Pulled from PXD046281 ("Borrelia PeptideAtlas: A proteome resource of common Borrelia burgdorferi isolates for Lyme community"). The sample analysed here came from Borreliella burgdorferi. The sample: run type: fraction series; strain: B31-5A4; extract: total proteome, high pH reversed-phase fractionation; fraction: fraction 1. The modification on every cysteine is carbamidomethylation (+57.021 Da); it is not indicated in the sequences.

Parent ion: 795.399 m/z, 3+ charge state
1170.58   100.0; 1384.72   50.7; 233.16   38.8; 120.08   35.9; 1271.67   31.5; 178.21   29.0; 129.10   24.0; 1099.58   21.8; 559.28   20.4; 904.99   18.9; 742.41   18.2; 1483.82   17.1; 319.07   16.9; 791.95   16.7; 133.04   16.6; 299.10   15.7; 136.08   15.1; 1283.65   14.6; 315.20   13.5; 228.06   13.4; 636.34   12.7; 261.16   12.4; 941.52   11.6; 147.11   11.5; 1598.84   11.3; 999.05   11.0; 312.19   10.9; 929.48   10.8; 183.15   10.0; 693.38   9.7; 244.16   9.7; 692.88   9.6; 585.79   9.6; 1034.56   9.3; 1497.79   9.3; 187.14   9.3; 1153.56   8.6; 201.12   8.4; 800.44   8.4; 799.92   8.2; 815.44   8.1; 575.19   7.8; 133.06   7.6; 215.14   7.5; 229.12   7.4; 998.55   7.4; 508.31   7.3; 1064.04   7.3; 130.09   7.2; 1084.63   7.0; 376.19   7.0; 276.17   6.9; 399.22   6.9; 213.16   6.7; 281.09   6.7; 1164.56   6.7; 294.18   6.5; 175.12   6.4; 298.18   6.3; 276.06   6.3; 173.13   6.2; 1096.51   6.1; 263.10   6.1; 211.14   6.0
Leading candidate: [+42.0106]-DCANADIVVITAGLNQKPGETR
Match probability: 0.99
Not ruled out: none
Elemental formula: C99H166N30O36S; Calculated monoisotopic mass: 2383.1802 Da; Matched intensity: 28%; Cleavages seen: 12 of 21; Precursor neutral mass: 2383.175 Da
Matched peaks: 1271.67 (y12) | 1099.58 (y10) | 559.28 (y5) | 742.41 (y14²⁺) | 1483.82 (y14) | 791.95 (y15²⁺) | 133.04 (immonium C(cam)) | 636.34 (y12²⁺) | 941.52 (y18²⁺) | 999.05 (y19²⁺ iso1) | 929.48 (y8) | 693.38 (y13²⁺ iso1) | 692.88 (y13²⁺) | 815.44 (y7) | 998.55 (y19²⁺) | 276.17 (y2) | 399.22 (int(ADIV)) | 175.12 (y1) | 1096.51 (b10-NH3)